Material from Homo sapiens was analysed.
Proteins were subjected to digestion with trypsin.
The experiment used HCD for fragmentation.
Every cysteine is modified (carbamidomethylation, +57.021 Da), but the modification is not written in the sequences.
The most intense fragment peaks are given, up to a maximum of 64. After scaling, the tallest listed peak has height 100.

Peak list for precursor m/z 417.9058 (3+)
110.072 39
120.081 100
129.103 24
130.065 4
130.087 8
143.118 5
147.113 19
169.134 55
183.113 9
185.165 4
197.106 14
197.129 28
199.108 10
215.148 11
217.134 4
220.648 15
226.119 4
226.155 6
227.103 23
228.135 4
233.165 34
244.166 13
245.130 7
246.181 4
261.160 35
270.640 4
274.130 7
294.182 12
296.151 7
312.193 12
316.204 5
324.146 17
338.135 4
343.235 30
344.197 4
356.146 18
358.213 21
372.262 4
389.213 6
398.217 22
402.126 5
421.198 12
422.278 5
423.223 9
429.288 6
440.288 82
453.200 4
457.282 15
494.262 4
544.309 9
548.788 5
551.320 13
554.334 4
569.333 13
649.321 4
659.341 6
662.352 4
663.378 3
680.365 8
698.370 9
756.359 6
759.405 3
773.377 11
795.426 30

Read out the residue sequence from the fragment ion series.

The precursor, m/z 417.9058 with charge state 3+, has neutral mass 1250.696 Da.

Stepping through the y ions from the C-terminus, beginning from water plus a proton (19.018):
y1 147.113: +128.095 = K
y2 246.181: +99.068 = V
y3 343.235: +97.054 = P
y4 440.288: +97.053 = P
y5 569.333: +129.045 = E
y6 698.370: +129.037 = E
y7 795.426: +97.056 = P
Interval from the last y ion to the full peptide (MH+): 456.28 = unidentified residues

b series | from N-terminus | start H+ (1.007):
b2 261.160: +260.153 = a gap that fits F + L/I (order open)
b3 358.213: +97.053 = P
b4 457.282: +99.069 = V
b5 554.334: +97.052 = P

Result: [260.153]PVPEEPPVK, incomplete where a mass is shown.

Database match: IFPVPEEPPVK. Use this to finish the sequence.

- IF: calculated 260.152, observed 260.153
The whole peptide comes to 1250.691 Da, against 1250.696 measured.

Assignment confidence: confident
Fragment annotation: 120.08 [imm(F)], 440.29 [y4], 169.13 [PV-CO internal], 261.16 [b2], 233.17 [a2], 343.24 [y3], 795.43 [y7], 197.13 [PV internal], 129.10 [y1-H2O], 227.10 [PE internal], 398.22 [y7 2+], 358.21 [b3], 147.11 [y1], 356.15 [PEE internal], 220.65 [y4 2+], 457.28 [b4], 551.32 [y5-H2O], 569.33 [y5], 294.18 [PVP internal], 199.11 [PE-CO internal], 423.22 [PVPE internal], 698.37 [y6], 130.09 [y1-NH3], 680.37 [y6-H2O], 245.13 [FP internal], 429.29 [a4], 389.21 [y7-H2O 2+], 422.28 [y4-H2O], 338.14 [PEE-H2O internal], 554.33 [b5], 344.20 [FPV internal], 246.18 [y2], 453.20 [PEEP internal], 649.32 [PVPEEP internal], 217.13 [FP-CO internal]